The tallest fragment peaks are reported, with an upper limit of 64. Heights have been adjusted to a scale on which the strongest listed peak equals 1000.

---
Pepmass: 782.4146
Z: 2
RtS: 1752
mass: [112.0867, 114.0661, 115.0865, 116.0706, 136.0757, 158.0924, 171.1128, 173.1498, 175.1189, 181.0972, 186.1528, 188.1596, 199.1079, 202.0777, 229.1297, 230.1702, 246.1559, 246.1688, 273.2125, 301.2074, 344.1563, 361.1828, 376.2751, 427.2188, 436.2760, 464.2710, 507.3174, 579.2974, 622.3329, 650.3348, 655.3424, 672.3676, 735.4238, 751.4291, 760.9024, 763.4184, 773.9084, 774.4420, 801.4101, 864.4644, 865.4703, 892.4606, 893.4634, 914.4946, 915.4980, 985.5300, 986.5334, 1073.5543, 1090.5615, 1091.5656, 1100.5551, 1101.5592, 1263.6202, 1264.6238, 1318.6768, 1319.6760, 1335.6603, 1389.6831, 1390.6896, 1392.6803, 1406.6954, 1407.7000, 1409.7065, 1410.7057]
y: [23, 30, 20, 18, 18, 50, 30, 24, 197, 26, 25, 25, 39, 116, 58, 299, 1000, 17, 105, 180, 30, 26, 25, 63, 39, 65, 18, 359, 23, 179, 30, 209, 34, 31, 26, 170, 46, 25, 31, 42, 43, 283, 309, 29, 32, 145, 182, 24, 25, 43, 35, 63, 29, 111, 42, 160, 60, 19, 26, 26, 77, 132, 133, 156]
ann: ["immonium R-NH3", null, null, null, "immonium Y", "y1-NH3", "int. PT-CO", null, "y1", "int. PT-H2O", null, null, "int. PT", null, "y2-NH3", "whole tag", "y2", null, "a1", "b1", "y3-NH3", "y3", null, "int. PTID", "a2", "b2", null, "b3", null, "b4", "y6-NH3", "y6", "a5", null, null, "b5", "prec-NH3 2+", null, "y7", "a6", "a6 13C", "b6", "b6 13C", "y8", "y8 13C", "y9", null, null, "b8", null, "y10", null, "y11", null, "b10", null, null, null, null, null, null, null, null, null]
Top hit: [TMT6plex]-AYDALEPTIDAR, probability 99%
PTMs: a TMT 6/10/11-plex tag on the N-terminus
Elemental formula: C66[13C]4H111N16[15N]O23
Calculated mass: 1562.8143 Da
Error: +0.2 ppm
Matched intensity: 73%
Specificity: one end was not made by the enzyme
Order not shown by the fragments: P7-T8

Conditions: Derived from Chryseobacterium sp. P567. The sample: strain: WX1; material: cells; time: 24 h; medium: doxycycline degradation medium. The proteins underwent trypsin digestion. Spectra were recorded on Orbitrap Exploris 480 using HCD fragmentation.